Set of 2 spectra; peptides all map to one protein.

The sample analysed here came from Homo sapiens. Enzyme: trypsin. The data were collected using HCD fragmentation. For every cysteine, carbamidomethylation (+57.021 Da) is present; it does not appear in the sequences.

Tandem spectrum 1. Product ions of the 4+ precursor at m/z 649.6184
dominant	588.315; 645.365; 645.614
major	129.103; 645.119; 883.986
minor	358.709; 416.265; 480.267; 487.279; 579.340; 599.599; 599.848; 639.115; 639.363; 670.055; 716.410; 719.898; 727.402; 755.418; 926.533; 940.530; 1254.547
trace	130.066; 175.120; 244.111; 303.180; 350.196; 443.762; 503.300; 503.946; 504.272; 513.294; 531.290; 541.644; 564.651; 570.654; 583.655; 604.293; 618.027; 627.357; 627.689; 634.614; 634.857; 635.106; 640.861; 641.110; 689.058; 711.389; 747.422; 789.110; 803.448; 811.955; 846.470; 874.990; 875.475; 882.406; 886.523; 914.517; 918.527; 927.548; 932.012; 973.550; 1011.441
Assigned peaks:
y1	175.120
y3	303.180
y7-NH3++	350.196
y7++	358.709
y4	416.265
y9++	443.762
b12+++	480.267
y10++	487.279
b13+++	503.946
b4	513.294
y5	531.290
b14+++	541.644
b15+++	570.654
y12++	579.340
y6	588.315
y22++++	599.599
y22++++ M+1	599.848
b17+++	627.357
b17+++ M+1	627.689
prec-H2O++++	645.119
prec-NH3++++	645.365
prec-NH3++++ M+1	645.614
b18+++	670.055
b19+++	689.058
b12-NH3++	711.389
y7	716.410
b12++	719.898
b20+++	727.402
b13++	755.418
b14-NH3++	803.448
b14++	811.955
b15-H2O++	846.470
b16-NH3++	875.475
b16++	883.986
y9	886.523
b17-NH3++	932.012
b17++	940.530
y10	973.550
Peptide: AERREVERVVVDALSGLKGDLAGR
How sure: 99%

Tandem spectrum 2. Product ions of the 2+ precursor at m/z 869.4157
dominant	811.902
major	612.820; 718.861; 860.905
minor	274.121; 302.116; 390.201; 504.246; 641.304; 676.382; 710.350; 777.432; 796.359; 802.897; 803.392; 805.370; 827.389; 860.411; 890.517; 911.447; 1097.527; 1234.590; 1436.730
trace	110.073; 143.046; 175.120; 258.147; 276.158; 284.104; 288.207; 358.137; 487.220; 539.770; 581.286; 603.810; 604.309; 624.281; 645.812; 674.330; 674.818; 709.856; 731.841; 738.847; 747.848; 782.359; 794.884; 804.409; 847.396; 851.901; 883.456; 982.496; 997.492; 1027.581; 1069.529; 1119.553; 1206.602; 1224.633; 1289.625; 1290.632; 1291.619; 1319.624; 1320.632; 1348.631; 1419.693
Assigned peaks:
immonium H	110.073
y2-H2O	258.147
a2	274.121
y2	276.158
b2-H2O	284.104
b2	302.116
int NNE	358.137
y3	390.201
y4-NH3	487.220
y4	504.246
y10-H2O++	603.810
y10-NH3++	604.309
y10++	612.820
y5-NH3	624.281
y5	641.304
b11++	674.818
y12-H2O++	709.856
y12-NH3++	710.350
y12++	718.861
b12++	731.841
b13++	796.359
y13-H2O++	802.897
y13-NH3++	803.392
y13++	811.902
y6	827.389
prec-H2O++	860.411
prec-NH3++	860.905
b8	911.447
y8	997.492
a9	1069.529
b9	1097.527
y10	1224.633
b10	1234.590
a11	1320.632
b11	1348.631
y12-NH3	1419.693
Peptide: DWPDARGIWHNNEK
How sure: 99%

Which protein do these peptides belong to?
Creatine kinase U-type, mitochondrial (CKMT1A, P12532).

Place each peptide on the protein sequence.
AERREVERVVVDALSGLKGDLAGR (182-205), DWPDARGIWHNNEK (243-256).

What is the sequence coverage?
That is 38 of 417 residues, so 9%.